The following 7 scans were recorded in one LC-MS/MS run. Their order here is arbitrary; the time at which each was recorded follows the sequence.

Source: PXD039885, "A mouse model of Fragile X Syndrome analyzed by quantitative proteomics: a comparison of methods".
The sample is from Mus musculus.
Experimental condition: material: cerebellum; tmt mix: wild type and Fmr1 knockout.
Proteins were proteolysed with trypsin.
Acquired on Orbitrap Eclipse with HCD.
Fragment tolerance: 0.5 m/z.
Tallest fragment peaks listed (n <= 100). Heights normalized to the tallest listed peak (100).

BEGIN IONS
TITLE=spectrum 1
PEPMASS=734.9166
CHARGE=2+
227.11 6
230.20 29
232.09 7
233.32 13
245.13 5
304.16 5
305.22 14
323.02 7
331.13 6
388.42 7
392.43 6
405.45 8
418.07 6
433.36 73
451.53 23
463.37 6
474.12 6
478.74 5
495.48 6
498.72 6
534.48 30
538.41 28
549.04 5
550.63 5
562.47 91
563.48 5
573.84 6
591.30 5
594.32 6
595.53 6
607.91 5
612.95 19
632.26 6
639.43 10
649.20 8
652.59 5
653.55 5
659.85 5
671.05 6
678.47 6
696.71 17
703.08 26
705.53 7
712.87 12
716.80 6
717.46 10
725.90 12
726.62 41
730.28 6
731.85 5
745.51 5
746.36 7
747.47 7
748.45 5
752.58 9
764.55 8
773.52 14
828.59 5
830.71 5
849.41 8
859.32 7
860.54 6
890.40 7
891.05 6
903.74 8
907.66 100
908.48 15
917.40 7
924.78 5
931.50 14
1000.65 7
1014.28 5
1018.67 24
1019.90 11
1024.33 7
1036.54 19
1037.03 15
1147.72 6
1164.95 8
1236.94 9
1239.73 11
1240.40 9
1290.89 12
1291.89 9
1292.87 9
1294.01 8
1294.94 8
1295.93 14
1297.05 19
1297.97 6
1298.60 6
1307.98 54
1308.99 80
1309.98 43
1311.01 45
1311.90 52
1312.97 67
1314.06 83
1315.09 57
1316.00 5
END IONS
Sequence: [TMTpro]-QEPNGTSK[TMTpro]
Chance of being right: 99%
Fragment matches:
405.45  a(1)
433.36  b(1)
451.53  y(1)
534.48  a(2)
538.41  y(2)
562.47  b(2)
563.48  b(2) 13C
639.43  y(3)
678.47  y(4)-H2O
696.71  y(4)
725.90  precursor-H2O²⁺
773.52  b(4)
830.71  b(5)
907.66  y(6)
908.48  y(6) 13C
931.50  b(6)
1000.65  b(7)-H2O
1018.67  b(7)
1036.54  y(7)
RT (min): 30.3

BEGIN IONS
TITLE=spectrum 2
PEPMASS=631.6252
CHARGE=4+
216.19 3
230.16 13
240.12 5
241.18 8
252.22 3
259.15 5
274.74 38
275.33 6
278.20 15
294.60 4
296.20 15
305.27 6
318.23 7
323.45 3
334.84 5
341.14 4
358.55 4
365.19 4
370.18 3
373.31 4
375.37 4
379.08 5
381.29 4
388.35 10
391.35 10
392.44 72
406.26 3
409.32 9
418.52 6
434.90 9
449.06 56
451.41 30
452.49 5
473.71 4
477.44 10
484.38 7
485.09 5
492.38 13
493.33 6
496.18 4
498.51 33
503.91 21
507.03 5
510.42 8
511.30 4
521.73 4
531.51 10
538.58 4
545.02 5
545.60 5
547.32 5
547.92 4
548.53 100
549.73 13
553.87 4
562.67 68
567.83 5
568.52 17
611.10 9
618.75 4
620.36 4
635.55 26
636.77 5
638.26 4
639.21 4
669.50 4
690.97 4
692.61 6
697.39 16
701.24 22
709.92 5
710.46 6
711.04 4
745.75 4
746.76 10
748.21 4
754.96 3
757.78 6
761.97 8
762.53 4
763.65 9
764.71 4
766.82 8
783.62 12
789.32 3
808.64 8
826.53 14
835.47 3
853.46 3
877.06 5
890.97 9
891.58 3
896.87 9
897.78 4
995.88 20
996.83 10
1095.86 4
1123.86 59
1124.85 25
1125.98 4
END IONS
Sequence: [TMTpro]-LLHDLVQPPTITQQSPK[TMTpro]
Chance of being right: 99%
Fragment matches:
274.74  y(2)²⁺
392.44  b(4)²⁺
418.52  b(1)
449.06  b(5)²⁺
451.41  y(1)
452.49  y(1) 13C
498.51  b(6)²⁺
531.51  b(2)
548.53  y(2)
562.67  b(7)²⁺
611.10  b(8)²⁺
635.55  y(3)
701.24  y(10)²⁺ or b(10)-H2O²⁺
763.65  y(4)
764.71  y(4) 13C
766.82  b(11)²⁺
783.62  b(4)
891.58  y(5)
995.88  b(6)
996.83  b(6) 13C
1123.86  b(7)
1124.85  b(7) 13C
RT (min): 52.3

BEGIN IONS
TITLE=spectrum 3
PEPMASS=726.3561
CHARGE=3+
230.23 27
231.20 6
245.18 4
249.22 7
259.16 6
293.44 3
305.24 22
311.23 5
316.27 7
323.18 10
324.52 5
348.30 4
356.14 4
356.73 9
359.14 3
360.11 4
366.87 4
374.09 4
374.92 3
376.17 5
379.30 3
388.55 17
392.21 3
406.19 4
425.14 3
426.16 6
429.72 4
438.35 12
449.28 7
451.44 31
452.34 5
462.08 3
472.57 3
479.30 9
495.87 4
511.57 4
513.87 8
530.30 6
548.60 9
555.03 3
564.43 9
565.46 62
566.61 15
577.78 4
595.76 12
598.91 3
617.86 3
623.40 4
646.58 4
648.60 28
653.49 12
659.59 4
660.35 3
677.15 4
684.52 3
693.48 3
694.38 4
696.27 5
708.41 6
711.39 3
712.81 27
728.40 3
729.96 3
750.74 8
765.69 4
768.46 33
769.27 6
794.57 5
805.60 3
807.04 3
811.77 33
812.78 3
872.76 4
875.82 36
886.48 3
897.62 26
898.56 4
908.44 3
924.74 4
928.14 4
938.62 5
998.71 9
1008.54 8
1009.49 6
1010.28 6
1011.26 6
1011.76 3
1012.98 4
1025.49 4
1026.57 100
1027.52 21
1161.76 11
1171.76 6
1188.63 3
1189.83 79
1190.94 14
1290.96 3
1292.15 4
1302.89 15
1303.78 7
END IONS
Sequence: [TMTpro]-SSSSDEEYIYM[Oxidation]NK[TMTpro]
Chance of being right: 99%
Fragment matches:
356.73  y(3)²⁺
438.35  y(4)²⁺
451.44  y(1)
452.34  y(1) 13C
479.30  b(2)
513.87  b(7)²⁺
548.60  y(2)-NH3 or b(3)-H2O
565.46  y(2)
595.76  b(8)²⁺
653.49  b(4)
712.81  y(3)
768.46  b(5)
769.27  b(5) 13C
875.82  y(4)
897.62  b(6)
898.56  b(6) 13C
1026.57  b(7)
1027.52  b(7) 13C
1189.83  b(8)
1190.94  b(8) 13C
1302.89  b(9)
1303.78  b(9) 13C
RT (min): 41.8

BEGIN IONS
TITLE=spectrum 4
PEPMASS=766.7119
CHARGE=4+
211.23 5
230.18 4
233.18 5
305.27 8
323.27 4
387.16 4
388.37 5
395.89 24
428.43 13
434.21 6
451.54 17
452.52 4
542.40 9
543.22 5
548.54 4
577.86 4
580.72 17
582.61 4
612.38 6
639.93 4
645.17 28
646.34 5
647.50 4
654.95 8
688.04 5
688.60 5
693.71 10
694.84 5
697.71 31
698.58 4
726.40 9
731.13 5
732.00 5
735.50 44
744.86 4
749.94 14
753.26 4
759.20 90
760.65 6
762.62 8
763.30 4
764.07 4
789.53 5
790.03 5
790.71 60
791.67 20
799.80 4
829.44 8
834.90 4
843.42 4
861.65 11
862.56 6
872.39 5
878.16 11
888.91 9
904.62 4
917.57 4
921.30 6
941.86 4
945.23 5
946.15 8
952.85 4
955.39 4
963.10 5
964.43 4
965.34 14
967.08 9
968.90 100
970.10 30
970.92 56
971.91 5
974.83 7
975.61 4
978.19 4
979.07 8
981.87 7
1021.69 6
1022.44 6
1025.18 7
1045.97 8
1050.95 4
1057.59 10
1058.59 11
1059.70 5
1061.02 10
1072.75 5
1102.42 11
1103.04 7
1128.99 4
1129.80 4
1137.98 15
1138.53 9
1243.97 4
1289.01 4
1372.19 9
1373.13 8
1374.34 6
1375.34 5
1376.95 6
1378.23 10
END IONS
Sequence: [TMTpro]-ELVERLEDLK[TMTpro]QQLAPLEK[TMTpro]
Chance of being right: 99%
Fragment matches:
395.89  y(4)²⁺
451.54  y(1)
452.52  y(1) 13C
580.72  y(2)
645.17  b(8)²⁺
654.95  b(11)³⁺
693.71  y(3)
694.84  y(3) 13C
697.71  b(12)³⁺
735.50  b(13)³⁺
759.20  b(14)³⁺
790.71  y(4)
791.67  y(4) 13C
861.65  y(5)
862.56  y(5) 13C
888.91  y(10)²⁺
946.15  y(11)²⁺
974.83  y(6)
981.87  b(11)²⁺
1045.97  b(12)²⁺
1102.42  b(13)²⁺
1137.98  b(14)²⁺
1289.01  b(8)
RT (min): 64.0

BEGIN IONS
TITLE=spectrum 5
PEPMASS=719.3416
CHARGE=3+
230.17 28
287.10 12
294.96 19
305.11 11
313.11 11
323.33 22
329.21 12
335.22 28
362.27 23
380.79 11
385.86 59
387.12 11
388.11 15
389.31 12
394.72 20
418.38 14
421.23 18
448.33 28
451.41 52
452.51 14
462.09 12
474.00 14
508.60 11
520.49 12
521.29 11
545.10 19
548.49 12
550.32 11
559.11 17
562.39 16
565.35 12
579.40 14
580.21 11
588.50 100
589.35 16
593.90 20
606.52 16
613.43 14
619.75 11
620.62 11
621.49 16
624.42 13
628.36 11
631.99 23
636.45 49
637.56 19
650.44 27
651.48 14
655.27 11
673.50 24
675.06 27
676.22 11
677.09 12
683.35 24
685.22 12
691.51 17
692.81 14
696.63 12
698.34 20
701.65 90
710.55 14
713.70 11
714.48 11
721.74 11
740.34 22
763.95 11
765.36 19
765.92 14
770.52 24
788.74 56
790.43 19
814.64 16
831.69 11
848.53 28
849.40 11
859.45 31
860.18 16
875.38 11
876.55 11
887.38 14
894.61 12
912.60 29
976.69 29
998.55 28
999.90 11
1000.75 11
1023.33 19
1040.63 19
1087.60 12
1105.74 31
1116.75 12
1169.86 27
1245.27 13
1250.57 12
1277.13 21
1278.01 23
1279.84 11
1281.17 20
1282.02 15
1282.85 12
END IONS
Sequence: [TMTpro]-GPELSAQEQM[Oxidation]EGMLC[Carbamidomethyl]R
Chance of being right: 99%
Fragment matches:
335.22  y(2)
362.27  b(1)
448.33  y(3)
559.11  b(8)²⁺
579.40  y(4)
588.50  b(3)
589.35  b(3) 13C
636.45  y(5)
637.56  y(5) 13C
685.22  y(11)²⁺
696.63  b(10)²⁺
701.65  b(4)
713.70  precursor-H2O³⁺
765.36  y(6)
788.74  b(5)
859.45  b(6)
912.60  y(7)
1040.63  y(8)
1116.75  b(8)
RT (min): 42.6

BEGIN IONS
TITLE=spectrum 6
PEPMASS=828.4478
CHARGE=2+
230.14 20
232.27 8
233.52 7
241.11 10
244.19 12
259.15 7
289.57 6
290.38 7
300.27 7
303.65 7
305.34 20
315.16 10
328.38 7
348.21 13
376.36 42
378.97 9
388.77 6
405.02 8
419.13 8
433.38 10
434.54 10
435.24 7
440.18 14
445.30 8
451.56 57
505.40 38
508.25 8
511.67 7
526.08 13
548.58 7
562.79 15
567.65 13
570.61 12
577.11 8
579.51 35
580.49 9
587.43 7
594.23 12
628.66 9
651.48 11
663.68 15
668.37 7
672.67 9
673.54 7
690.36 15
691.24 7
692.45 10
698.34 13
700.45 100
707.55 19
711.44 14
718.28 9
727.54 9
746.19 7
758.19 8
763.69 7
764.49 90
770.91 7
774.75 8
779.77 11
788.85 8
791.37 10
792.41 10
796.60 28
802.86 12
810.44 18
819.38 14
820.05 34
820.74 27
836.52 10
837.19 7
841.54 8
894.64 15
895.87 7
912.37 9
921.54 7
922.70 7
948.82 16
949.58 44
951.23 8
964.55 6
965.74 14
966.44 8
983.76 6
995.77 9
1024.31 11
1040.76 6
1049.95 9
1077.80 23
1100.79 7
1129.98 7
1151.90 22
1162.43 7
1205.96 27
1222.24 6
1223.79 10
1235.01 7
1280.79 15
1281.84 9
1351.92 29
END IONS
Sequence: [TMTpro]-AEWEEQQK[TMTpro]
Chance of being right: 99%
Fragment matches:
348.21  a(1)
376.36  b(1)
433.38  y(1)-H2O
451.56  y(1)
505.40  b(2)
579.51  y(2)
580.49  y(2) 13C
663.68  a(3)
707.55  y(3)
836.52  y(4)
921.54  a(5)
949.58  b(5)
965.74  y(5)
1077.80  b(6)
1151.90  y(6)
1280.79  y(7)
1281.84  y(7) 13C
RT (min): 39.4

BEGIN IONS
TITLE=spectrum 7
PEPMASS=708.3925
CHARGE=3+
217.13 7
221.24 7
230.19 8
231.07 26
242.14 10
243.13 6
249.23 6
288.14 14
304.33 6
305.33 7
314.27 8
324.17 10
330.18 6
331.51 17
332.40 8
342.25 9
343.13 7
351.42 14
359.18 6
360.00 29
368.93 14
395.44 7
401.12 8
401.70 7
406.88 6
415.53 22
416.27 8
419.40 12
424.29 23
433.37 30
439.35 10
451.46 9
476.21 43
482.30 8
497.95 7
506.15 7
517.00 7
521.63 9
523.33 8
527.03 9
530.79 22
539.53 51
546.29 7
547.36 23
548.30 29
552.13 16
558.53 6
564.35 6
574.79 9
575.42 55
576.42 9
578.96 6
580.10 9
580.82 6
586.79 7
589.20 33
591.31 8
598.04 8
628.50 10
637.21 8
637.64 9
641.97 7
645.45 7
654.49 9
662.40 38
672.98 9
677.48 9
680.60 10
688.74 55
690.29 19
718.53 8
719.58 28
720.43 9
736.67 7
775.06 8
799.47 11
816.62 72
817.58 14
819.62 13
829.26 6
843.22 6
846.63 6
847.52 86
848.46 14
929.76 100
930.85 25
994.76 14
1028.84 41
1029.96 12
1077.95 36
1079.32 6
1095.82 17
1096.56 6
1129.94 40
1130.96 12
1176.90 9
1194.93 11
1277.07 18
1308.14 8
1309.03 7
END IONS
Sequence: [TMTpro]-QNDGQFTVIQLVGMLR
Chance of being right: 99%
Fragment matches:
419.40  y(3)
433.37  b(1)
476.21  y(4)
547.36  b(2)
558.53  y(5)-NH3
575.42  y(5)
576.42  y(5) 13C
589.20  b(8)-H2O²⁺
598.04  b(8)²⁺
654.49  b(9)²⁺
662.40  b(3)
688.74  y(6)
718.53  b(10)²⁺
719.58  b(4)
720.43  b(4) 13C
775.06  b(11)²⁺
816.62  y(7)
817.58  y(7) 13C
819.62  a(5)
847.52  b(5)
848.46  b(5) 13C
929.76  y(8)
930.85  y(8) 13C
994.76  b(6)
1028.84  y(9)
1029.96  y(9) 13C
1095.82  b(7)
1129.94  y(10)
1130.96  y(10) 13C
1194.93  b(8)
1277.07  y(11)
RT (min): 70.0